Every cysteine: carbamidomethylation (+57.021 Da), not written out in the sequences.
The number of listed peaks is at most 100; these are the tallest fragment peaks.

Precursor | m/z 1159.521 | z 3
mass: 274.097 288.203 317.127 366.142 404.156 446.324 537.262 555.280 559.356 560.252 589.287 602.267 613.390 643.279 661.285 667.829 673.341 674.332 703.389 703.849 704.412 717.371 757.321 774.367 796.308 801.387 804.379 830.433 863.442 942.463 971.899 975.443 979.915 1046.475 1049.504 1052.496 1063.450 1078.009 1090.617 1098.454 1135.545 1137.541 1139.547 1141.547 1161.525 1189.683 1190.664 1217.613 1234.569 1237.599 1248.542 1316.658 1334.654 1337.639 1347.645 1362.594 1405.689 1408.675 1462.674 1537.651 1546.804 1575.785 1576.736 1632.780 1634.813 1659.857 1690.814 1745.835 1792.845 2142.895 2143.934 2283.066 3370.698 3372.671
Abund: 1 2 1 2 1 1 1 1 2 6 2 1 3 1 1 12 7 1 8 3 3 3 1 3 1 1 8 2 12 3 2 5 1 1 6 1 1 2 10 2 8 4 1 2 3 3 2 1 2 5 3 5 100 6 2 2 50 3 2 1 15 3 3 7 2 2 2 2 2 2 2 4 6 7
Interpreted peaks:
  288.203 y2
  559.356 y5
  863.442 y8
  1049.504 y9
  1237.599 y11
  1334.654 y12
  667.829 y12^2
  1405.689 y13
  1575.785 y15
  1690.814 y16
  404.156 b3
  560.252 b5
  673.341 b6
  804.379 b7
  975.443 b9
  1161.525 b10
  1248.542 b11
  1362.594 b12
  2142.895 b19
  1316.658 y12-H2O
  1063.450 b19-NH3^2
  317.127 internal CGV
Sequences that fit:
* KDCGVLMGNWSNCYTDGIAPTSWCGSSAILR - 99%
Modifications: only the fixed ones; Intensity explained: 61%; Source protein: Protein-glutamine gamma-glutamyltransferase K (tgm1l2, A0AC58IMJ0); Protein positions: 395-425; Species: Danio rerio

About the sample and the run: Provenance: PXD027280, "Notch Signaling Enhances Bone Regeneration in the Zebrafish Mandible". The sample comes from Danio rerio. Homogenized mandible tissue protein (200 µg) digested by FASP with LysC and trypsin, C18 desalted; nanoUPLC 180 min reversed-phase gradient on Q Exactive HF, positive ESI, Top15 data-dependent HCD. Conditions of this sample: material: regenerating mandible tissue. Peptides were produced with trypsin as the protease. The mass spectrometer was Q Exactive HF. Peaks come from MaxQuant's processed lists, in which most multiply charged fragments are given as 1+.